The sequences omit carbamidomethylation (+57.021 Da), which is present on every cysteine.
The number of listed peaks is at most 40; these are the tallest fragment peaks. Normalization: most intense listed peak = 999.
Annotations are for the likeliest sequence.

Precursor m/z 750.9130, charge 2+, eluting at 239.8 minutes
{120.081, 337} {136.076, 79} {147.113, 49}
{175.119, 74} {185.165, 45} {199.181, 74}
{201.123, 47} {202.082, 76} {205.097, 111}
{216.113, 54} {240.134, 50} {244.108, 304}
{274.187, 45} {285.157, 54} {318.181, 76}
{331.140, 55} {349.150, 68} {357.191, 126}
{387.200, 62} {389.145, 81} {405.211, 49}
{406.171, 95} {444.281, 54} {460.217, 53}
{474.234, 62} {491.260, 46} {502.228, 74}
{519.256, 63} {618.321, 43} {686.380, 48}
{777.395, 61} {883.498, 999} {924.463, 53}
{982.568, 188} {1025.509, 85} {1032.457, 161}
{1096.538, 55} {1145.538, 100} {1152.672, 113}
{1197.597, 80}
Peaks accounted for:
175.12 → y1 +R
274.19 → y2 +V
883.50 → y8
982.57 → y9 +V
1152.67 → y11 +GL
202.08 → b2 +NS
349.15 → b3 +F
406.17 → b4 +G
519.26 → b5 +L
618.32 → b6 +V
331.14 → b3-H2O
389.15 → b4-NH3
502.23 → b5-NH3
491.26 → a5
240.13 → internal PAA
318.18 → internal FGL
120.08 → immonium F
Proposed peptide: NSFGLVPAAQLEVR
P(correct): 0.99
Modifications: none
Mass error: +1.2 ppm
Intensity explained: 57%
Bonds covered: 7 of 13
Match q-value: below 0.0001
Neutral mass: 1499.811 Da
Stretches of unproven order: N1-S2, P7-E12
Further peaks fit a co-eluting peptide: FGVTATFVDTSDLK, charge 2, m/z 750.88; its peaks: y1 147.11, b2 205.10, b4 405.21, y7 777.40, y8 924.46, y9 1025.51, y11 1197.60

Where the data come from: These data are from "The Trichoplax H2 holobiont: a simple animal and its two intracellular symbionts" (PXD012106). Species: Trichoplax sp. H2. Experimental condition: material: whole animals. Digestion of the proteins employed trypsin. These are HCD spectra acquired on Q Exactive.